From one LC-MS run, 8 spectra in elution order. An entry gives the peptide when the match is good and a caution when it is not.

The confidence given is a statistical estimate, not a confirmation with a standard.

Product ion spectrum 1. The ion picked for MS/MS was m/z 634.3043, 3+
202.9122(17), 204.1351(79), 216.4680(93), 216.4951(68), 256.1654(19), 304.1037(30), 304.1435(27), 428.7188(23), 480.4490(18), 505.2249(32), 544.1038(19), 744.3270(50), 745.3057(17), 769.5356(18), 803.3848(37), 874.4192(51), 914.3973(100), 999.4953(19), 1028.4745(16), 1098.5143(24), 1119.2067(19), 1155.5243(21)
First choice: GERGEAGSP[+15.9949]GIAGP[+15.9949]KGEDGK
Confidence: weak, 40%
Labelled peaks: 204.14: y2, 505.22: y5, 803.38: y8, 874.42: y9, 744.33: b8, 914.40: b10, 1098.51: b12, 1155.52: b13, 428.72: y9-H2O^2+

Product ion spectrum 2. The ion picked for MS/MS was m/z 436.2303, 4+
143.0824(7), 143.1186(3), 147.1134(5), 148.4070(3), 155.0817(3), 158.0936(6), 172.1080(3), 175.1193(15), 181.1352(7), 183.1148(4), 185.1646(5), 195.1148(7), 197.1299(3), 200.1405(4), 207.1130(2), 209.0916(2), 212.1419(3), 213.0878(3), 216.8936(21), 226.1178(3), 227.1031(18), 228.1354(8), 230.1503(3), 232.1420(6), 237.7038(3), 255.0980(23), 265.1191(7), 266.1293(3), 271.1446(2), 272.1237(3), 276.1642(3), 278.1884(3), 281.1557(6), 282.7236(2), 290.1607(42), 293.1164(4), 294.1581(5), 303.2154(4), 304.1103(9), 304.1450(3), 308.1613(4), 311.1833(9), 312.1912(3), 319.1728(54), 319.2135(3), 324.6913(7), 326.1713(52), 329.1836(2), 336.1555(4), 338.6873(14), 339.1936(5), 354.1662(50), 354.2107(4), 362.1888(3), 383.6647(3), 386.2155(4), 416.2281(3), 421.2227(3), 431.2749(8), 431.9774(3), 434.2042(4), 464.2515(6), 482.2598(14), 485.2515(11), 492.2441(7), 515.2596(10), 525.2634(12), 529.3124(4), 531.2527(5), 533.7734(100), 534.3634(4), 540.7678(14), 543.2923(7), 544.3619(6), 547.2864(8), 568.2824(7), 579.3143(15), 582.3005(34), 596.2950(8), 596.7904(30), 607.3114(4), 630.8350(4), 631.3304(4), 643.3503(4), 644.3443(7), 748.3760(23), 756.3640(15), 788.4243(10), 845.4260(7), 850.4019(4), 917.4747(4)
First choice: no confident match

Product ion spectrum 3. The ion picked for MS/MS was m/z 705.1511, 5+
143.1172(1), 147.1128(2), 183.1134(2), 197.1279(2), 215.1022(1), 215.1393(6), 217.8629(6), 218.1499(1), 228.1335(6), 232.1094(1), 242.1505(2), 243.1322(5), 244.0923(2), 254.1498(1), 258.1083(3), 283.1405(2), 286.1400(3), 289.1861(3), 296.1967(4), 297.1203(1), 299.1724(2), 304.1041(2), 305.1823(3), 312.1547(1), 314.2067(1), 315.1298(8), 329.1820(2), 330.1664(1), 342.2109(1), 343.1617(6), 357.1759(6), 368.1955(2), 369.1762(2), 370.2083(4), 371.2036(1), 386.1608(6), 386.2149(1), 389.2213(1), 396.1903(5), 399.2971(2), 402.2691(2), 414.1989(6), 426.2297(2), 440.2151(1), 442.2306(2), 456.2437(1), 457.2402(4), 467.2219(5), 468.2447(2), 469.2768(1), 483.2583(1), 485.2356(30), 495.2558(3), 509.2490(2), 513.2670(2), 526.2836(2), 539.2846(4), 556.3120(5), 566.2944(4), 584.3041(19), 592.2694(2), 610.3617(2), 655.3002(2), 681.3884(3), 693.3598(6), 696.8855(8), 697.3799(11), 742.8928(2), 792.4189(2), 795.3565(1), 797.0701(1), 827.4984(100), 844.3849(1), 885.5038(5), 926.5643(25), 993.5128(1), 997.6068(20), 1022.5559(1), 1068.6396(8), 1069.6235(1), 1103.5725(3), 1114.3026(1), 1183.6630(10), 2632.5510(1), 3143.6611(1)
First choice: SPSPVANTDASVNQDIAYYQALSPERLQTDAAK with an M+1 precursor
Confidence: weak, 60%
Next best: IEPSSSHVAEGQTLDLNC[+57.0215]VVPGQPHAQVTWHK (very weak, 15%)
More than one peptide fits the precursor and some of the fragments.
Labelled peaks for the leading candidate: 147.11: y1, 218.15: y2, 289.19: y3, 369.18: b4, 468.24: b5, 539.28: b6

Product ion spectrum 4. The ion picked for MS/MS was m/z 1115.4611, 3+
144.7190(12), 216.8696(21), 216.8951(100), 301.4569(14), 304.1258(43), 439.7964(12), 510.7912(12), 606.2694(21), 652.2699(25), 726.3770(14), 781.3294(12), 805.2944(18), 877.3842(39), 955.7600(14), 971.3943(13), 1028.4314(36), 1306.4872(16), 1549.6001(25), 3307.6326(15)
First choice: YTSHYPQPGDGGYEEINEDYGSFMEENSK with an M+1 precursor
Confidence: weak, 60%
Labelled peaks: 606.27: y5, 1028.43: y9, 1549.60: y13, 652.27: b5, 877.38: b7

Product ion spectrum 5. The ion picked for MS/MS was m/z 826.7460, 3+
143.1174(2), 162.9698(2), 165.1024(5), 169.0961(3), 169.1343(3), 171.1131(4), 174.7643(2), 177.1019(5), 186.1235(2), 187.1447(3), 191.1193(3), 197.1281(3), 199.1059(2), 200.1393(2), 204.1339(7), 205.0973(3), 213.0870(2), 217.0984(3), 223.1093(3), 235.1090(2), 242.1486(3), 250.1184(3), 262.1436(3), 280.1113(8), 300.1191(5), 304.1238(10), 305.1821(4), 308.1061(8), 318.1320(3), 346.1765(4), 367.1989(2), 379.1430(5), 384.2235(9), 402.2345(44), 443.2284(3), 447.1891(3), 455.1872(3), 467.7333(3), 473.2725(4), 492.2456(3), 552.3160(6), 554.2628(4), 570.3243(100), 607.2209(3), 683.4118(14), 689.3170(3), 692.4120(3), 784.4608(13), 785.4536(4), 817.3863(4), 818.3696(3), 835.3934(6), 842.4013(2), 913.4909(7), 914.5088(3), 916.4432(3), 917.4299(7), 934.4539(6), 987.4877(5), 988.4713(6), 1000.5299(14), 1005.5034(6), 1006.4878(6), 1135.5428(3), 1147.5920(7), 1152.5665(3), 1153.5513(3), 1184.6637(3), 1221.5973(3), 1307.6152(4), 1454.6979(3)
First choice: no reliable match

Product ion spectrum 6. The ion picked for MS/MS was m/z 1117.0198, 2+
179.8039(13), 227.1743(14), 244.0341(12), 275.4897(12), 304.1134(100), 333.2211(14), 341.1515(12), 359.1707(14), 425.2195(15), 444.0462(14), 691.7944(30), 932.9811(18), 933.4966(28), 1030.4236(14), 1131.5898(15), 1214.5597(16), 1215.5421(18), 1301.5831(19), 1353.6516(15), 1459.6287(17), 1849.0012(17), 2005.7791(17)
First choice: LLSSGWESASAIDMMEVYSR with an M+1 precursor
Confidence: strong, 90%
Monoisotopic mass: 2231.0239 Da | Bonds covered: 6 of 19 | Taxon: Bos taurus | Order taken from the database: S3-E7, S8-A9, A11-I12, D13-V17, Y18-R20
Labelled peaks: 425.22: y3, 1030.42: y8, 1214.56: y10, 1301.58: y11, 1459.63: y13, 227.17: b2

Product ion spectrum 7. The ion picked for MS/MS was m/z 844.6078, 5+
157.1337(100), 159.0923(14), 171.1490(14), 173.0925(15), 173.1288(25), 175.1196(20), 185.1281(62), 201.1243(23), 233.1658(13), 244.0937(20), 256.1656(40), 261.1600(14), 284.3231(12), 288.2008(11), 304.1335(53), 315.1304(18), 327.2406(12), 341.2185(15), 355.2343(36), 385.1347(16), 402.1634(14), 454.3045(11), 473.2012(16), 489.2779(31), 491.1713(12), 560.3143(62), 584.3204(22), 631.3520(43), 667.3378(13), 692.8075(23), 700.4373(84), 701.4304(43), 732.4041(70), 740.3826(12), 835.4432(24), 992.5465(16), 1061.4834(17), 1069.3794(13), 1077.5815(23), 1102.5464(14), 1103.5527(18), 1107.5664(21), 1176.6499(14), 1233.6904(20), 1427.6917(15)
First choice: AIASNEATTSDLQMAVLSFEKDDDHNGHIDFITAASNLR with an M+1 precursor
Confidence: strong, 85%
Monoisotopic mass: 4216.9971 Da | Bonds covered: 11 of 38 | Taxon: Bos taurus | Order taken from the database: A1-I2, S4-D11, L12-I29, F31-I32, S36-N37
Labelled peaks: 175.12: y1, 288.20: y2, 489.28: y4, 560.31: y5, 631.35: y6, 732.40: y7, 992.55: y9, 1107.57: y10, 185.13: b2, 256.17: b3, 1061.48: b11, 157.13: a2, 173.09: internal AT, 173.13: internal LS-CO, 201.12: internal LS, 233.17: internal FI-CO, 244.09: internal NE, 261.16: internal FI, 315.13: internal NEA, 402.16: internal ASNE

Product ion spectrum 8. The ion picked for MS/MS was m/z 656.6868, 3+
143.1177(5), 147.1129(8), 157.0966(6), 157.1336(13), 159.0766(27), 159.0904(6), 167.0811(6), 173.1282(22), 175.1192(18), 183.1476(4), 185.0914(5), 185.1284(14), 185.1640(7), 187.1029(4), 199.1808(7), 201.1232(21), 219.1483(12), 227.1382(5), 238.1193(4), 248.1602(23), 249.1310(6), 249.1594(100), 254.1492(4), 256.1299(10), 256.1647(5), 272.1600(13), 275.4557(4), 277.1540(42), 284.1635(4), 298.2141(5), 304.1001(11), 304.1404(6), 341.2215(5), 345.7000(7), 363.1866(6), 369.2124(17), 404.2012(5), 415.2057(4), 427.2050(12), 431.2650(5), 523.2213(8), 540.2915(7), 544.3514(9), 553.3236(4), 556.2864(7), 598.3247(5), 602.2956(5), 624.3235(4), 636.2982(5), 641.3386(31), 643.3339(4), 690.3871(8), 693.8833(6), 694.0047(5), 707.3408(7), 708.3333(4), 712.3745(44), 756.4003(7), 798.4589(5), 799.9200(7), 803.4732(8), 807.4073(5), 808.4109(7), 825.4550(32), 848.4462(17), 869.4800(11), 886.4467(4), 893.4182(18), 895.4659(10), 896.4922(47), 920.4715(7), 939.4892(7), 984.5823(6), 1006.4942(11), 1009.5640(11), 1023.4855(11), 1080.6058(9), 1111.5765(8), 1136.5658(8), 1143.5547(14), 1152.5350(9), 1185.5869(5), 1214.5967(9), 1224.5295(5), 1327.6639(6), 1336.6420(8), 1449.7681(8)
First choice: TGLPSALLAHIWALC[+57.0215]DTK with an M+1 precursor
Confidence: very strong, 99%
Monoisotopic mass: 1966.0346 Da | Bonds covered: 15 of 17 | Taxon: Bos taurus | Order taken from the database: T1-G2, A6-L7
Labelled peaks: 147.11: y1, 248.16: y2, 363.19: y3, 523.22: y4, 636.30: y5, 707.34: y6, 893.42: y7, 1006.49: y8, 1143.55: y9, 1214.60: y10, 1327.66: y11, 756.40: y13^2+, 799.92: y14^2+, 848.45: y15^2+, 159.08: b2, 272.16: b3, 369.21: b4, 712.37: y12-NH3^2+, 254.15: b3-H2O, 238.12: internal PSA-H2O, 256.13: internal PSA, 298.21: internal ALL, 159.09: imm(W)

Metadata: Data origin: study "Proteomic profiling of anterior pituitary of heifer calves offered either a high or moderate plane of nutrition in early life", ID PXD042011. This sample is of Bos taurus origin. Sample conditions: material: anterior pituitary; treatment: high plane of nutrition; time: 21 weeks of age. Protease for the digest: trypsin. MS/MS on Q Exactive HF, fragmentation by HCD.